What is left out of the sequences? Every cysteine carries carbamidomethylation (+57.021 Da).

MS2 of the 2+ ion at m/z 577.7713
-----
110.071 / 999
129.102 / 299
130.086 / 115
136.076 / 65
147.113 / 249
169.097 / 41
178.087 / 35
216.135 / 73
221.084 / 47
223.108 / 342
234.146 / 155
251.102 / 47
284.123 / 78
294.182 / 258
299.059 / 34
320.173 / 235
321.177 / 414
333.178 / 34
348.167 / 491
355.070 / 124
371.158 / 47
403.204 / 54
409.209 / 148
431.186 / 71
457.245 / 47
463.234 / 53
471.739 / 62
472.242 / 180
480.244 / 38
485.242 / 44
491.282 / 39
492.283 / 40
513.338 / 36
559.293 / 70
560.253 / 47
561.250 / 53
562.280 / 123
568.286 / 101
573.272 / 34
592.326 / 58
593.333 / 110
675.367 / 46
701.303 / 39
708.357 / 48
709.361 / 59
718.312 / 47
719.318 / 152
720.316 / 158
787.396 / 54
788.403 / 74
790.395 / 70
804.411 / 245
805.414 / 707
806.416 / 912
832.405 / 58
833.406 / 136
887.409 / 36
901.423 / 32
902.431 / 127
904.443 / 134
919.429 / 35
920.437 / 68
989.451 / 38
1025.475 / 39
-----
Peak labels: y1 (147.113); y3 (333.178); y5 (562.280); y6 (675.367); y7 (790.395); y8 (904.443); b2 (251.102); y1-18 (129.102); y1-17 (130.086); y8-17 (887.409); a2 (223.108); immonium Y (136.076)
Sequences that fit: {"SYNDITQDAK": "90%"}
Elemental formula: C48H75N13O20; Monoisotopic mass: 1153.5251 Da; Mass error: +2.5 ppm; Matched intensity: 18%; Cleavages seen: 6 of 9; Protein match: Beta-glucuronidase (gusb, F1QGS9); Position in protein: 85-94; Taxon: Danio rerio; Precursor neutral mass: 1153.528 Da; Peptide ends: one end was not made by the enzyme; Residues the ladder does not order: S1-Y2, T6-Q7, D8-A9

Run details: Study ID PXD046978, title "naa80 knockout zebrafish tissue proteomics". This one is from Danio rerio. Recorded for this sample: material: gut; genotype: wild type. The digesting enzyme was trypsin. Run on Orbitrap Exploris 480, fragmented with HCD.